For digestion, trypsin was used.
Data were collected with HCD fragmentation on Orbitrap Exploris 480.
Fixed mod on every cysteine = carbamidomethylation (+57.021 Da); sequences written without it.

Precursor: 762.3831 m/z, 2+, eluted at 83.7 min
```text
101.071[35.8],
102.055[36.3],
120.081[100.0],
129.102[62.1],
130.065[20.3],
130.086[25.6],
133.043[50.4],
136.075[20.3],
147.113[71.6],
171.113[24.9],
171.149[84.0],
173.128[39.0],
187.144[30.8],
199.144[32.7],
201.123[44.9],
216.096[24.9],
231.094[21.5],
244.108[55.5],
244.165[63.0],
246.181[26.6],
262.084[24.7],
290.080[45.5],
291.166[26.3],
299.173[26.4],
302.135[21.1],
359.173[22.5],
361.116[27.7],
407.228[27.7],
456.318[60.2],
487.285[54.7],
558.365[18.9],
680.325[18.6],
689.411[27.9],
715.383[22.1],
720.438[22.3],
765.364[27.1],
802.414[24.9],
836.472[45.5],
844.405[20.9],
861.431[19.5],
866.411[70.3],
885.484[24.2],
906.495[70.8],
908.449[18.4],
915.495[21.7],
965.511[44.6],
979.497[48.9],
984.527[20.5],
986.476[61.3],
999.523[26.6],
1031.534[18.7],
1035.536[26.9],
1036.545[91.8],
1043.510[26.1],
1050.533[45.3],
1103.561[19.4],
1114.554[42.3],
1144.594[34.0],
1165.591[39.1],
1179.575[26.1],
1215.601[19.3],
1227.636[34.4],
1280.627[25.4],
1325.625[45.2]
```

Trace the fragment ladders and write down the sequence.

For precursor m/z 762.3831 and charge 2+: neutral mass 1522.752 Da.

The y ladder begins at 19.018 (water plus a proton) and is read from the C-terminus:
y1 147.113: +128.095 = K
y2 246.181: +99.068 = V
y? 558.365: +312.184 = a mass that would fit R + R
y? 689.411: +131.046 = M
y? 836.472: +147.061 = F
y? 965.511: +129.039 = E
y? 1036.545: +71.034 = A
y? 1165.591: +129.046 = E
y? 1325.625: +160.034 = C(+57.02)
Taking the last y ion from MH+ leaves 198.13 = a mass that would fit V + V

Here is the b series, read from the N-terminus and starting from a proton (1.007):
b2 199.144: +198.137 = a mass that would fit V + V
b3 359.173: +160.029 = C(+57.02)

Result: [gap 198.137]CEAEFM[gap 312.184]VK, incomplete where a mass is shown.

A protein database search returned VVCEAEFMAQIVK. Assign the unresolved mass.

- VV: calculated 198.137, observed 198.137
- AQI: calculated 312.180, observed 312.184
Calculated mass 1522.752 Da; observed 1522.752 Da.

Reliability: 99%
Annotation:
147.113  y1
246.181  y2
558.365  y5
689.411  y6
836.472  y7
965.511  y8
1036.545  y9
1165.591  y10
1325.625  y11
199.144  b2
359.173  b3
129.102  y1-H2O
130.086  y1-NH3
171.149  a2
361.116  internal CEA
101.071  Imm-Q
102.055  Imm-E
120.081  Imm-F
133.043  Imm-C(cam)
Likely interfering peptide: GWTEALTM(ox)MPVGSK, 2+, precursor 762.36. Ions: b2 244.108, y3 291.166, y5 487.285, y7 765.364, y8 866.411, y9 979.497, y10 1050.533, y11 1179.575, y12 1280.627